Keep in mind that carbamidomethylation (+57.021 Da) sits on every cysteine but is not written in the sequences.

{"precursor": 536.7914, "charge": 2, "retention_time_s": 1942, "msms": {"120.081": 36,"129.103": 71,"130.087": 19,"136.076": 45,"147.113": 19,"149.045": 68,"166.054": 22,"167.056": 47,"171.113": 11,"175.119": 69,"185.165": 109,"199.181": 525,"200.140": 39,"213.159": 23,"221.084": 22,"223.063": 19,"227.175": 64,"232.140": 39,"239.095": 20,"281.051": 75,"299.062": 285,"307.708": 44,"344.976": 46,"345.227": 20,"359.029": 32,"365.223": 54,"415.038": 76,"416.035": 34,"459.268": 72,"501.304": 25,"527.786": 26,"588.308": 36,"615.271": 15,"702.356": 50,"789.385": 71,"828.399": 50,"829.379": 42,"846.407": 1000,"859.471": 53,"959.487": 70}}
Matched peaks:
y1 +R	175.119
y2 +G	232.140
y3 +L	345.227
y4 +N	459.268
y5 +E	588.308
y6 +N	702.356
y7 +S	789.385
y8 +G	846.407
y9 +I	959.487
b2 +LI	227.175
y8-H2O	828.399
y8-NH3	829.379
a2	199.181
prec-H2O++	527.786
int. IG	171.113
Possible identities:
- LIGSNENLGR	99%
Molecular formula: C44H77N15O16; Monoisotopic mass: 1071.5673 Da; Mass error: +0.9 ppm; Cleavages seen: 9 of 9

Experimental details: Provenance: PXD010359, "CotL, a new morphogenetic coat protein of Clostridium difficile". The sample originates from Clostridioides difficile 630. Experimental condition: strain: 630; material: spores; extract: total spore proteins, urea 8 M. The protease here was trypsin. Note that the data were acquired on Q Exactive HF with HCD fragmentation.